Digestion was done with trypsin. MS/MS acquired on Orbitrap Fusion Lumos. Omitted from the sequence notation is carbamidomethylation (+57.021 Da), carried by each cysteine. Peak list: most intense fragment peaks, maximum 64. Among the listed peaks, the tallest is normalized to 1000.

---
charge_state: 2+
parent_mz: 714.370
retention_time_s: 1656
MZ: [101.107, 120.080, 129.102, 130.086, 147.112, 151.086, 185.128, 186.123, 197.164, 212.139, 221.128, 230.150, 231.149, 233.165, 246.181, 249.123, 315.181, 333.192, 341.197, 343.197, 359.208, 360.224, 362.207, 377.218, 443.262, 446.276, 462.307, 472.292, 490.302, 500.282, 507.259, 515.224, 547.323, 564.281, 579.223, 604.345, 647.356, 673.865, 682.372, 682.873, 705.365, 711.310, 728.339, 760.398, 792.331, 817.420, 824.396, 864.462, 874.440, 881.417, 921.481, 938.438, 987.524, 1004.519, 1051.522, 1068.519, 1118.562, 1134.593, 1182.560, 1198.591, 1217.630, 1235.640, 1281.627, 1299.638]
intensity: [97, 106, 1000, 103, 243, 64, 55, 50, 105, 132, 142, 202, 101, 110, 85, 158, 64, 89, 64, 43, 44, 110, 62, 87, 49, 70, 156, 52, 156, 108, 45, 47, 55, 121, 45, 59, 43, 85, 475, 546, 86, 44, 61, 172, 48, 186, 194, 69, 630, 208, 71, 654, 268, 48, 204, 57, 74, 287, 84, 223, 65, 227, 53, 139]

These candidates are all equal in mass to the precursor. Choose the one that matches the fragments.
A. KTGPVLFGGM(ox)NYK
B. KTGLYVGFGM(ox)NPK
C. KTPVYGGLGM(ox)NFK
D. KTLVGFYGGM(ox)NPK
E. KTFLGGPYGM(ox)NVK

The answer is E, KTFLGGPYGM(ox)NVK.

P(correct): 99%
Peak identities: 147.11 y1, 246.18 y2, 360.22 y3, 507.26 y4, 564.28 y5, 824.40 y7, 881.42 y8, 938.44 y9, 1051.52 y10, 1198.59 y11, 1299.64 y12, 230.15 b2, 377.22 b3, 490.30 b4, 547.32 b5, 604.35 b6, 864.46 b8, 921.48 b9, 1068.52 b10, 1182.56 b11, 1281.63 b12, 129.10 y1-H2O, 130.09 y1-NH3, 343.20 y3-NH3, 443.26 y4-CH4SO, 500.28 y5-CH4SO, 760.40 y7-CH4SO, 817.42 y8-CH4SO, 874.44 y9-CH4SO, 987.52 y10-CH4SO, 1134.59 y11-CH4SO, 1235.64 y12-CH4SO, 212.14 b2-H2O, 359.21 b3-H2O, 472.29 b4-H2O, 1004.52 b10-CH4SO, 1118.56 b11-CH4SO, 1217.63 b12-CH4SO, 101.11 a1, 462.31 a4, 682.37 p-CH4SO++, 705.37 p-H2O++, 362.21 internal TFL, 579.22 internal PYGM(ox)N, 120.08 Imm-F, 682.87 p-CH4SO++ isotope